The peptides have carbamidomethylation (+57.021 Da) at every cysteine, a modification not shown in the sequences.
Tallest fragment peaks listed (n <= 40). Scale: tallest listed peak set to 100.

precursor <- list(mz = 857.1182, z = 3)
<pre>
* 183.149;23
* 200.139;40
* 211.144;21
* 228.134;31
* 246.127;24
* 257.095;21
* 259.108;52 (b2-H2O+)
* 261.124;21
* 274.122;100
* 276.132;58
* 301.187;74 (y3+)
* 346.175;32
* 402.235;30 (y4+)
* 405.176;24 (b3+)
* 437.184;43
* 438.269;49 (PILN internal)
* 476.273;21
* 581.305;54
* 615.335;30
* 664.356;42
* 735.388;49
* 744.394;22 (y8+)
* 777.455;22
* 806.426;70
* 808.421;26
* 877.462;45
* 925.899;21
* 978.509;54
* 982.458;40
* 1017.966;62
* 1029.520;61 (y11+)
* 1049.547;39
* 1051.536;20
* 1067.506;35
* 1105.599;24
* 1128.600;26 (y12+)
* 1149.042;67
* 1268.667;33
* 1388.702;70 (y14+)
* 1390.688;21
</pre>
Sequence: (+42.01)-SFQPILNPELPYVGEVEGGVTPGK (prob. 90%)
Chemical formula: C118H181N27O37
Error: +8.4 ppm
Explained intensity: 26%
Bond coverage: 7 of 23
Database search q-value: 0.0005
Protein match: Galectin (100118196, A0A7M7M7W6)
Position in protein: 2-25
Taxon: Nasonia vitripennis
Observed mass: 2568.333 Da
Order not fixed by the main ion series: S1-Q3, P4-L10, P11-Y12, G14-V16, E17-V20, P22-K24

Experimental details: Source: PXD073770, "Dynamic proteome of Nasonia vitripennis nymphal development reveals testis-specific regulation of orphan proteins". This one is from Nasonia vitripennis. Peptides were produced with trypsin as the protease. MS instrument: Q Exactive HF.